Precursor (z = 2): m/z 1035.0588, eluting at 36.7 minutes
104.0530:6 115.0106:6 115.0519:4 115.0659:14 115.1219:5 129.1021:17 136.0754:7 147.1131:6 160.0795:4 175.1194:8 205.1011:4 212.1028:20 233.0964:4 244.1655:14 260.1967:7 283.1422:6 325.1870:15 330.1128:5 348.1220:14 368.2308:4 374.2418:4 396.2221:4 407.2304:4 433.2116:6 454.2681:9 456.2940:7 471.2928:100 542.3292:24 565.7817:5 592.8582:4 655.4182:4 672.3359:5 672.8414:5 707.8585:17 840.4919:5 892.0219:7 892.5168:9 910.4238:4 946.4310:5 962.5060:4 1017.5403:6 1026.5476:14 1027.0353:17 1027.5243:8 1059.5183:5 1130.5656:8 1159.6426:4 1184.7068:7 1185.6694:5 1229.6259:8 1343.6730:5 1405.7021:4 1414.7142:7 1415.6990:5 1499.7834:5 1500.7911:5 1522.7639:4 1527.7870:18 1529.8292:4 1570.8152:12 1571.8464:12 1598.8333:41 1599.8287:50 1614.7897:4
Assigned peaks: [(147.1131, "y1 +K"), (260.1967, "y2 +I"), (374.2418, "y3 +N"), (471.2928, "y4 +P"), (542.3292, "y5 +A"), (655.4182, "y6 +L"), (840.4919, "y8 +NA"), (892.0219, "y16++"), (946.4310, "b8"), (1059.5183, "b9 +L"), (1130.5656, "b10 +A"), (565.7817, "b10++"), (1229.6259, "b11 +V"), (1343.6730, "b12 +N"), (672.3359, "b12++"), (1414.7142, "b13 +A"), (707.8585, "b13++"), (1527.7870, "b14 +L"), (1598.8333, "b15 +A"), (129.1021, "y1-H2O"), (454.2681, "y4-NH3"), (1026.5476, "precursor-NH3++"), (212.1028, "int(PN)"), (283.1422, "int(APN)"), (325.1870, "int(PNI)"), (396.2221, "int(LAPN)"), (672.8414, "b12++ isotope"), (892.5168, "y16++ isotope"), (1599.8287, "b15 isotope")]
Rank 1: GNDQVRFELAVNALAPNIK
Estimated probability: 99%
Calculated monoisotopic mass: 2068.1065 Da; Precursor error: -1.7 ppm; Matched intensity: 65%

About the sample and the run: Species of origin: Akkermansia muciniphila ATCC BAA-835. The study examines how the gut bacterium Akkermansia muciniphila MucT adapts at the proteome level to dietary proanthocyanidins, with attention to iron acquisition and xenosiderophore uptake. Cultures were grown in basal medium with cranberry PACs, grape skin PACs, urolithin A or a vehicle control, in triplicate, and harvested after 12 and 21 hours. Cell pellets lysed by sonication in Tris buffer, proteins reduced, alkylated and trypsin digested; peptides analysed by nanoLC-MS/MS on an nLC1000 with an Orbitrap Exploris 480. Experimental condition: strain: MucT (ATCC BAA-835); material: cells; medium: basal medium; treatment: vehicle control; time: 21 h. Proteins were subjected to digestion with trypsin. Note that the data were acquired on Orbitrap Exploris 480 with HCD fragmentation.